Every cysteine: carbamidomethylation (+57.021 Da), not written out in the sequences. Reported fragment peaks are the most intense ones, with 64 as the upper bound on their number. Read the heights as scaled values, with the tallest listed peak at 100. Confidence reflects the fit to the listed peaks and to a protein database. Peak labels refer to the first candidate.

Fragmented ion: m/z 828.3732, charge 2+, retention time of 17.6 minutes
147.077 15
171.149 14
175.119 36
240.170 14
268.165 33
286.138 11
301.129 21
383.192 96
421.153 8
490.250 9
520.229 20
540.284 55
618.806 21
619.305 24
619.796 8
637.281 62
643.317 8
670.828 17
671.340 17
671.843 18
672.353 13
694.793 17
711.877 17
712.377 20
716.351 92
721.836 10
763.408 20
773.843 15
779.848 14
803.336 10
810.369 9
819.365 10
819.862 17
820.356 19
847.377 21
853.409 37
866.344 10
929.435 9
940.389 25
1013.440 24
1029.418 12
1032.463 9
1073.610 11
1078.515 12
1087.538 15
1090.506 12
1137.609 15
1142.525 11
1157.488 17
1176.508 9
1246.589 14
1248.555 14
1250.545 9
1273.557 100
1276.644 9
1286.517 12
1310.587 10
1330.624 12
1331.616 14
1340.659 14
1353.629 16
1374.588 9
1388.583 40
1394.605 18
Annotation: y1 = 175.12, a2 = 240.17, b2 = 268.17, b3 = 383.19, internal PYC = 421.15, y4 = 520.23, y10++ = 637.28, y11++ = 694.79, y6 = 716.35, b6 = 803.34, p-H2O++ = 819.37, p-NH3++ = 819.86, y7 = 853.41, b7 = 940.39, y8 = 1013.44, y9 = 1176.51, y10 = 1273.56, y11 = 1388.58
Candidate: (ac)-PKDPYCHPVCANR - 98%
Chemical formula: C70H106N22O21S2
Precursor error: -1.6 ppm
Protein: General transcription factor 3C polypeptide 5 (GTF3C5, Q9Y5Q8)
Residues: 66-78
Neutral mass: 1654.732 Da

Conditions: Taxonomy: Homo sapiens. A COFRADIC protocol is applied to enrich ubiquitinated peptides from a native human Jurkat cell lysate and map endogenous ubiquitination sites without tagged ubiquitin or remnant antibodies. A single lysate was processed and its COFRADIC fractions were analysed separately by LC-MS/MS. Digestion of the proteins employed trypsin. Precursor fragmentation: HCD.